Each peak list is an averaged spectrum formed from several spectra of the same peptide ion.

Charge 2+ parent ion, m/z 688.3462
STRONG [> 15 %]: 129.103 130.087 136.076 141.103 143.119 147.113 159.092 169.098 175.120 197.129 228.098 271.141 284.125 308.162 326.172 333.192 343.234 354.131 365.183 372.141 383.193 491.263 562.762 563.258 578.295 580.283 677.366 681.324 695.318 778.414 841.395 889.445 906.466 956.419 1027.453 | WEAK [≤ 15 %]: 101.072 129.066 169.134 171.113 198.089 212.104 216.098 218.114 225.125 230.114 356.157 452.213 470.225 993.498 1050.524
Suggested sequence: Q[-17.0265]ITGSQTVSGTWK (confident, 99%)
Elemental formula: C60H94N16O21
Calculated mass: 1374.6779 Da
Explained intensity: 55%
Cleavages seen: 10 of 12
Taxon: Escherichia coli
Order taken from the database: Q1-I2, G10-T11
What each peak is: {"101.072": "imm Q", "129.103": "y1-H2O", "130.087": "y1-NH3", "147.113": "y1", "159.092": "imm W", "197.129": "a2", "198.089": "internal SQ-H2O", "212.104": "internal QT-H2O", "216.098": "internal SQ", "225.125": "b2", "230.114": "internal QT", "308.162": "b3-H2O", "326.172": "b3", "333.192": "y2", "365.183": "b4-H2O", "383.193": "b4", "452.213": "b5-H2O", "470.225": "b5", "491.263": "y4", "578.295": "y5", "677.366": "y6", "681.324": "b7-H2O", "778.414": "y7", "889.445": "y8-NH3", "906.466": "y8", "993.498": "y9", "1050.524": "y10"}

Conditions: Sample species: Escherichia coli. Ions fragmented via HCD.